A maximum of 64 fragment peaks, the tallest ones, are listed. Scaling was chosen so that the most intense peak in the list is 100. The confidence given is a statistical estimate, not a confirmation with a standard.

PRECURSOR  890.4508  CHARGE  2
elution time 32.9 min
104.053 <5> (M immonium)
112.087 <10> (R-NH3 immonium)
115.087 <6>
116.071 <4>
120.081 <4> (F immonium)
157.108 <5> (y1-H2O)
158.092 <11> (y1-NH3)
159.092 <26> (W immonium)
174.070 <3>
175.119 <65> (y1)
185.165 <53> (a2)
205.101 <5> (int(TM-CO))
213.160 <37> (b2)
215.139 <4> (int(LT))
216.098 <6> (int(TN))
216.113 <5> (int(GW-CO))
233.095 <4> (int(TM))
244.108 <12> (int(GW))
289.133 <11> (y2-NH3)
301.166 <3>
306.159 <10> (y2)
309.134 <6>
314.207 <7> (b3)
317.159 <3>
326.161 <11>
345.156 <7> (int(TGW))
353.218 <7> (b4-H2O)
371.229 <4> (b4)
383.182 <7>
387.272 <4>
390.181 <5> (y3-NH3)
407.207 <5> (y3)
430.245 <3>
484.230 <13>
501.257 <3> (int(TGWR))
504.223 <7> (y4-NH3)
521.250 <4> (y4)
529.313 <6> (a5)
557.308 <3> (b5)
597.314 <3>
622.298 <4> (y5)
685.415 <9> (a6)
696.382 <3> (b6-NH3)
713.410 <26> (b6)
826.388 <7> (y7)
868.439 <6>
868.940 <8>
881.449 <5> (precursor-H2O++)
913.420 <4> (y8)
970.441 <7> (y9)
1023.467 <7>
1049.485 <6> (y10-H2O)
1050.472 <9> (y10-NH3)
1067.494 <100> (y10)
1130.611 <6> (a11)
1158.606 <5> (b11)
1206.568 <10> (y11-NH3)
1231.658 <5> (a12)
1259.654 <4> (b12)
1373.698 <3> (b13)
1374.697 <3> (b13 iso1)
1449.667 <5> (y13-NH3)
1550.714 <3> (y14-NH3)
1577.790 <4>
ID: VLTGWRPGSGFTNTMR [0.99]
Monoisotopic mass: 1778.8886 Da
Precursor mass error: -0.9 ppm
Share of listed intensity explained: 86%
Backbone bonds with an ion: 13 of 15
Organism: Homo sapiens
Observed mass: 1778.887 Da

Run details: Species sampled: Homo sapiens. Recorded for this sample: clinical group: histologically normal; time: adult; material: monocytes; extract: basic reversed-phase peptide fractionation; method: basic reversed-phase fractionation, LTQ Orbitrap Velos; fraction: 02. Acquired with HCD fragmentation.